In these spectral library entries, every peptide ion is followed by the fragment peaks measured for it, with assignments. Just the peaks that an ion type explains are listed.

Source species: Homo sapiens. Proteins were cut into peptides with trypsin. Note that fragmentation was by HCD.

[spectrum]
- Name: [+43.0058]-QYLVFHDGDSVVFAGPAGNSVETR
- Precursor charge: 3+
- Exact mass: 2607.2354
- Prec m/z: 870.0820
peak_mz INTENSITY ion
247.144 6 internal VF
335.134 12 b2
448.219 11 b3
465.735 47 y9^2
494.245 20 y10^2
547.286 9 b4
591.308 9 y5
603.265 9 b10^2
643.792 16 b11-H2O^2
652.801 7 b11^2
702.327 9 b12^2
705.351 11 y6
762.372 36 y7
831.377 10 b15-NH3^2
833.407 17 y8
930.462 95 y9
987.482 100 y10
1058.514 36 y11
1118.486 9 b9
1187.506 25 b10-H2O
1286.576 24 b11-H2O
1304.594 43 b11
1403.658 38 b12
1621.767 7 b14
1678.790 11 b15
ID confidence: near certain, 99%

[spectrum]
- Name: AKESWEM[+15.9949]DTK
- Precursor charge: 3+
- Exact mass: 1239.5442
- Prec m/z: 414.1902
peak_mz INTENSITY ion
102.056 28 Imm-E
104.054 5 Imm-M
129.102 100 y1-H2O
130.086 16 y1-NH3
147.113 29 y1
159.091 31 Imm-W
183.113 5 b2-NH3
200.139 16 b2
230.150 9 y2-H2O
248.161 43 y2
329.182 5 b3
345.177 5 y3-H2O
363.187 14 y3
446.222 10 y4-CH4SO
510.224 31 y4
531.257 8 internal KESW
575.265 11 y5-CH4SO
585.267 6 y9^2
602.288 10 b5
621.255 17 y5-H2O
639.265 25 y5
ID confidence: near certain, 99%

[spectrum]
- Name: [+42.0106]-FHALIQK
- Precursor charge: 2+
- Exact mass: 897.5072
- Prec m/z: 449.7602
peak_mz INTENSITY ion
110.071 93 Imm-H
120.081 30 Imm-F
129.102 53 y1-H2O
130.086 30 y1-NH3
147.112 28 y1
157.133 4 internal AL-CO
162.091 15 a1
181.108 6 internal HA-CO
185.128 5 internal AL
199.180 5 internal LI-CO
209.103 29 internal HA
227.175 2 internal LI
242.150 13 internal IQ
257.160 21 y2-H2O
258.144 39 y2-NH3
275.171 16 y2
298.212 9 internal ALI
299.149 4 a2
309.133 6 b2-H2O
322.186 19 internal HAL
327.144 76 b2
346.707 9 y6-NH3^2
355.220 50 y6^2
370.186 5 a3
380.170 3 b3-H2O
388.255 15 y3
398.181 100 b3
435.270 20 internal HALI
440.758 2 prec-H2O^2
483.270 2 a4
493.254 7 b4-H2O
501.338 19 y4
511.265 75 b4
555.349 6 y5-NH3
572.375 42 y5
606.339 2 b5-H2O
624.351 10 b5
709.439 8 y6
ID confidence: near certain, 99%

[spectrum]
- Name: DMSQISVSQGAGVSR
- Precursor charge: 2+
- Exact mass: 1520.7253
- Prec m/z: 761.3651
peak_mz INTENSITY ion
101.071 4 Imm-Q
104.053 2 Imm-M
175.118 4 y1
214.155 3 internal QI-CO
216.097 20 internal SQ
219.079 26 a2
242.149 2 internal QI
247.073 27 b2
262.150 10 y2
316.095 6 b3-H2O
329.181 5 internal SQI
334.105 7 b3
361.220 2 y3
418.242 10 y4
444.153 19 b4-H2O
462.162 17 b4
489.279 4 y5
546.298 17 y6
557.230 2 b5-H2O
558.221 2 b5-NH3
575.247 6 b5
644.265 2 b6-H2O
662.273 2 b6
674.358 13 y7
743.347 5 b7-H2O
744.358 5 y8-NH3
860.452 20 y9
929.478 2 y10-H2O
947.485 100 y10
1060.568 38 y11
1188.618 4 y12
1275.666 4 y13
1276.664 6 y13 isotope
ID confidence: near certain, 99%